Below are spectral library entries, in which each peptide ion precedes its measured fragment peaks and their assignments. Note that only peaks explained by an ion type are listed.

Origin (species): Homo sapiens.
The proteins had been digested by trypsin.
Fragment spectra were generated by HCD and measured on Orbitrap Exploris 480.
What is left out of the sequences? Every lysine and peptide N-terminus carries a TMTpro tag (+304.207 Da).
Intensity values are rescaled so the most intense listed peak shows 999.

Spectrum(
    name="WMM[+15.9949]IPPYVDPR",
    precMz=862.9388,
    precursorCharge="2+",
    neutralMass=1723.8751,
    masses=[112.0872,136.0759,158.0925,175.1192,255.1453,272.1719,305.2148,463.3003,491.2941,572.2704,622.3341,705.3710,769.3711,843.4354],
    heights=[67,122,88,559,101,999,141,52,87,83,96,124,65,37],
    ion=["immonium R-NH3","immonium Y","y1-NH3","y1","y2-NH3","y2","intact tag","a1","b1","int. PPYVD","b2","b3-CH4SO","b3","y7"]
)
Conf.: 95%